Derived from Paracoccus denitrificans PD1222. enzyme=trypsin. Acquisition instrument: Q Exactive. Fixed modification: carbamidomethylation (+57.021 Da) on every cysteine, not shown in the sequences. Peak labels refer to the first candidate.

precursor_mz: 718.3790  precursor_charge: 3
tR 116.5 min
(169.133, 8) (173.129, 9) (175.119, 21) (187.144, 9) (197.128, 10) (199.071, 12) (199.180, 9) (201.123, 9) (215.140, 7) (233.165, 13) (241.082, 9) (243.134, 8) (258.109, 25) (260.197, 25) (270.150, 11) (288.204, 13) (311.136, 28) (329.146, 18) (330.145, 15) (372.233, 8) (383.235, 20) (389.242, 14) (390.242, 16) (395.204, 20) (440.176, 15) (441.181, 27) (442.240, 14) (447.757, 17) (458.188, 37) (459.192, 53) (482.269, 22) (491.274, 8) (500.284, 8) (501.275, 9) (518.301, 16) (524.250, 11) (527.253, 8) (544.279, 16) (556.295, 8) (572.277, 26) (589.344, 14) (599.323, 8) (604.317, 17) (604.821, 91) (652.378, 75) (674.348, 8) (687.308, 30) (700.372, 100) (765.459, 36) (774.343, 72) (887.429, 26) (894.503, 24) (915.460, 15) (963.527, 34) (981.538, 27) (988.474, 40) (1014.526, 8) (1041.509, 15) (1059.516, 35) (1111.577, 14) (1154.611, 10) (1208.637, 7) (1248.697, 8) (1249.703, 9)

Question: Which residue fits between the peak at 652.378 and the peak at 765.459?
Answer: Gap 113.081: leucine or isoleucine (L/I), residue mass 113.084.

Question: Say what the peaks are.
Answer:
ion	m/z
y1 +R	175.119
y3 +GY	395.204
y4 +E	524.250
y5 +Y	687.308
y6 +S	774.343
y7 +L	887.429
y8 +T	988.474
y9 +A	1059.516
b4	442.240
b5^2 +P	270.150
b6 +L	652.378
b7 +I	765.459
b7^2	383.235
b8 +E	894.503
b8^2	447.757
b9 +S	981.538
b9^2	491.274
y9-H2O	1041.509
b9-H2O	963.527
b9-H2O^2	482.269
b12-H2O	1248.697
SL-CO internal	173.129
TL-CO internal	187.144
TL-H2O internal	197.128
SL internal	201.123
TL internal	215.140
IE internal	243.134
b12-H2O isotope	1249.703

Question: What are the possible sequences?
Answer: RGDLPLIESLATLSYEGYR 0.99